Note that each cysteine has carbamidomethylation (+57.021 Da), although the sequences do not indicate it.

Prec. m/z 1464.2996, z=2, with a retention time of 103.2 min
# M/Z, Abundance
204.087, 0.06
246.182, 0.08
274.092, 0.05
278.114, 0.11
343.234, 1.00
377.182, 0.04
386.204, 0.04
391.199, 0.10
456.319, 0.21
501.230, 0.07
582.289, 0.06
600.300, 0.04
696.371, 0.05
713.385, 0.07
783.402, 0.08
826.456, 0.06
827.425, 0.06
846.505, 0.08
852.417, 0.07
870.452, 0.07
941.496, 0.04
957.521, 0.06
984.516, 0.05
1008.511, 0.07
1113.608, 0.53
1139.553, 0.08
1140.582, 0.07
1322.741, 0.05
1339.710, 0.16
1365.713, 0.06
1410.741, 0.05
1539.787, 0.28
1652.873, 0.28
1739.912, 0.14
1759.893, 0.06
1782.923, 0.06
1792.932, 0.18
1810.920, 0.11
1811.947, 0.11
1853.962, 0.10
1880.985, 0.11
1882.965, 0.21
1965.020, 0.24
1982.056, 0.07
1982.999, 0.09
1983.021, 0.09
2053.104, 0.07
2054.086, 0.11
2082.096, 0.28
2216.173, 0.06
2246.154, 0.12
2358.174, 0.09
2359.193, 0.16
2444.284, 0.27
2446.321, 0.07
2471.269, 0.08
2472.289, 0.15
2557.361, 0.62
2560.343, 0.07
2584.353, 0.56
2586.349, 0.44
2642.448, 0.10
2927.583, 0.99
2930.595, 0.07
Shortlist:
- AVDQSVLLMRPEAELSAATVYNLLPVK (prob. 99%)
Calculated monoisotopic mass: 2926.5838 Da
Precursor error: +0.3 ppm
Matched intensity: 62%
Bond coverage: 20 of 26
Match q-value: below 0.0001
Explained peaks: 246.182 (y2), 343.234 (y3), 456.319 (y4), 846.505 (y7), 2642.448 (y24), 501.230 (b5), 600.300 (b6), 713.385 (b7), 826.456 (b8), 957.521 (b9), 1113.608 (b10), 1339.710 (b12), 1410.741 (b13), 1539.787 (b14), 1652.873 (b15), 1739.912 (b16), 870.452 (b16^2+), 1810.920 (b17), 941.496 (b18^2+), 1983.021 (b19), 2082.096 (b20), 2359.193 (b22), 2472.289 (b23), 582.289 (b6-H2O), 1792.932 (b17-H2O), 1965.020 (b19-H2O), 2054.086 (a20), 2444.284 (a23), 2927.583 (parent), 278.114 (internal YN), 377.182 (internal VYN), 391.199 (internal YNL)

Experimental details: Sample species: Ovis aries. Recorded for this sample: material: primary lymphatic muscle cells (cultured); medium: DMEM high glucose with 10% fetal bovine serum; pooling: cells pooled from three sheep by leg of origin. Enzymatic digestion was performed using trypsin. Mass spectrometer used: Q Exactive.